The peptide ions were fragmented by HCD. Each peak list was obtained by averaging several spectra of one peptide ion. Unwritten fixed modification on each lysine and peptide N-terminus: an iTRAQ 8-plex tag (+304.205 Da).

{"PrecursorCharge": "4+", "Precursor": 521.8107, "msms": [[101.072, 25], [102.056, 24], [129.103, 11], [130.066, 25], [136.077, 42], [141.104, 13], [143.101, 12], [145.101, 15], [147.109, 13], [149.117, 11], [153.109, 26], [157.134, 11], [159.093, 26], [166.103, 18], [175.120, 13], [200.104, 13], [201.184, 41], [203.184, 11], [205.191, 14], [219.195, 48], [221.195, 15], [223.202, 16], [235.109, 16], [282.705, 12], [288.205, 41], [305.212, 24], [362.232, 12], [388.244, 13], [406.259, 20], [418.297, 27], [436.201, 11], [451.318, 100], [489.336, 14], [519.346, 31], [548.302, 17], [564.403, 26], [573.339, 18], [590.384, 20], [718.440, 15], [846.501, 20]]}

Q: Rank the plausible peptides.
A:
1. TLAQQLIDFGEIK	confident, 99%

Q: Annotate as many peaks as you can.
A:
Q immonium 101.072
E immonium 102.056
y2^2 282.705
cleaved tag 305.212
b1 406.259
y1 451.318
b2 519.346
y2 564.403
b3 590.384
b4 718.440
b5 846.501

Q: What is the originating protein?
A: Periplasmic pH-dependent serine endoprotease DegQ (degQ, P39099), residues 253 to 265.